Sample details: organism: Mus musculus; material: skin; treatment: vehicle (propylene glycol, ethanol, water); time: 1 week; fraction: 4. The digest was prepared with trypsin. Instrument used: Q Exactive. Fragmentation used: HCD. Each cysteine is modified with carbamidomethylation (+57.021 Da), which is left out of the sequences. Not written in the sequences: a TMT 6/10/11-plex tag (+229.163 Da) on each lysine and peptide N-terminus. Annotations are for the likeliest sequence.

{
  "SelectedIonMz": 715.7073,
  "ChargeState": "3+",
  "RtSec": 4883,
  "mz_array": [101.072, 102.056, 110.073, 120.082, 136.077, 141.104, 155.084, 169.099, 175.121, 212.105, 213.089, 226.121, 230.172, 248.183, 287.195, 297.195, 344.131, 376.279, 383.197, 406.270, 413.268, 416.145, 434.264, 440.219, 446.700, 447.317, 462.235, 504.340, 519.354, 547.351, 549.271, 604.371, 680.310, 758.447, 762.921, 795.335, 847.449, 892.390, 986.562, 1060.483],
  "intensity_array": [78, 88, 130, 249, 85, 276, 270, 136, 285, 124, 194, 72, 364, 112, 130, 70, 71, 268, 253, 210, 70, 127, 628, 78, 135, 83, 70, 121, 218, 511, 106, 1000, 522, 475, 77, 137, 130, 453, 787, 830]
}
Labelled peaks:
Imm-E	102.06
Imm-F	120.08
internal PA-CO	141.10
internal GP	155.08
internal PA	169.10
y(1)	175.12
internal GPG	212.11
internal PD	213.09
cleaved tag	230.17
b(1)	287.20
internal PDM	344.13
internal PGID	383.20
a(2)	406.27
b(2)	434.26
y(8)++	446.70
y(4)	462.24
a(3)	519.35
b(3)	547.35
y(5)	549.27
b(4)	604.37
y(6)	680.31
b(6)	758.45
y(7)	795.34
y(8)	892.39
b(8)	986.56
y(10)	1060.48
Potential peptides: {"GFIGPGIDVPAPDMSTGER": 0.99}
PTMs: only the fixed ones
Molecular formula: C91[13C]4H150N23[15N]O30S
Explained intensity: 85%
Bonds covered: 13 of 18
From protein: Glutamate dehydrogenase 1, mitochondrial (Glud1, P26443)
Location: 213-231
Residues the ladder does not order: P5-G6, I7-D8, P10-A11, T16-E18